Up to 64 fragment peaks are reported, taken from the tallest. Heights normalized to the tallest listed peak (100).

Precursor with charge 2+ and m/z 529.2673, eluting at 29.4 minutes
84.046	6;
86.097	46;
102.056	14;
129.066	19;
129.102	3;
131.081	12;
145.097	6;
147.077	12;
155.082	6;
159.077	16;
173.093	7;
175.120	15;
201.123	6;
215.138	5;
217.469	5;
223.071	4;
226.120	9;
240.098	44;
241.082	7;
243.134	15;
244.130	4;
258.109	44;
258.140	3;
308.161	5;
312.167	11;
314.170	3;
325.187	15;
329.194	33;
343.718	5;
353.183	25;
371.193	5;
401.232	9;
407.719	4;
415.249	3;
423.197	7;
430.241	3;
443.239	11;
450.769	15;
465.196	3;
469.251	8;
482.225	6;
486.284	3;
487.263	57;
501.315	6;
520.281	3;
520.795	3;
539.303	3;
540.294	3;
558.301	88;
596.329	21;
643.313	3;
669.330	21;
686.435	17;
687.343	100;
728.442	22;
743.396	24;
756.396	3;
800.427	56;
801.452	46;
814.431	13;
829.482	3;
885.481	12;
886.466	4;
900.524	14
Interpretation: EQIEAGTPGR (firm)
Elemental formula: C43H72N14O17
Monoisotopic mass: 1056.5200 Da
Precursor error: +0.1 ppm
Matched intensity: 67%
Bonds covered: 7 of 9
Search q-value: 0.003
Residues whose order the peaks leave open: E1-Q2, P8-G9
Assigned peaks:
84.046 imm(E-H2O)
86.097 imm(L/I)
102.056 a1
129.066 int. AG
131.081 int. GT-CO
155.082 int. PG
159.077 int. GT
175.120 y1
215.138 int. IE-CO
240.098 b2-H2O
241.082 b2-NH3
243.134 int. IE
258.109 b2
312.167 y3-NH3
314.170 int. IEA
329.194 y3
353.183 b3-H2O
371.193 b3
430.241 y4
469.251 y5-H2O
482.225 b4-H2O
487.263 y5
540.294 y6-H2O
558.301 y6
669.330 y7-H2O
687.343 y7
800.427 y8

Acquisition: In terms of species, the sample is from Homo sapiens. Recorded for this sample: extract: MHC class I immunoprecipitated peptides. No protease digestion was performed before the peptides were measured. Data were collected on orbitrap.